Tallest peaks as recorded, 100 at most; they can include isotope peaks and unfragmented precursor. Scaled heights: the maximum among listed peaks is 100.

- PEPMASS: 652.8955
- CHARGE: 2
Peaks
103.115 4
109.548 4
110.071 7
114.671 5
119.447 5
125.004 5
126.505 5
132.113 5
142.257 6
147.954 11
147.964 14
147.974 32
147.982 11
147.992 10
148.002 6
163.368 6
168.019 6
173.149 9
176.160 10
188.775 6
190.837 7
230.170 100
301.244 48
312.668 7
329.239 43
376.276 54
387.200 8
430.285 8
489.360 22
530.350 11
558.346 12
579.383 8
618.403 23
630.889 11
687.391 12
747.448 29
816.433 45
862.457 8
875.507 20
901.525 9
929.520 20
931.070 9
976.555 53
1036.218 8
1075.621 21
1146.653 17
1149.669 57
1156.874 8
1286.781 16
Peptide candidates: {"[TMT6plex]-VTQEEIK[TMT6plex]": "50%", "[TMT6plex]-VTQEELK[TMT6plex]": "50%"}
The I/L forms fit the peaks equally well.
Measured neutral mass: 1303.776 Da
Explained peaks for the leading candidate:
  230.170 whole tag
  376.276 y_1
  976.555 y_6
  301.244 a_1
  816.433 b_5
  329.239 b_1
  747.448 y_4
  618.403 y_3
  489.360 y_2
  929.520 b_6
  875.507 y_5
  687.391 b_4
  558.346 b_3
  530.350 a_3
  901.525 a_6
  430.285 b_2

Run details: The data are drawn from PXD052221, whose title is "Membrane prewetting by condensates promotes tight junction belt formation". This one is from Canis lupus familiaris. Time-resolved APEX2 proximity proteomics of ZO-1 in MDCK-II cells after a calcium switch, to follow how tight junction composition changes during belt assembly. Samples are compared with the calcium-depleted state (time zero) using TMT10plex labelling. The sample: strain: MDCK-II. The digestion used trypsin. The mass spectrometer was Orbitrap Fusion Lumos.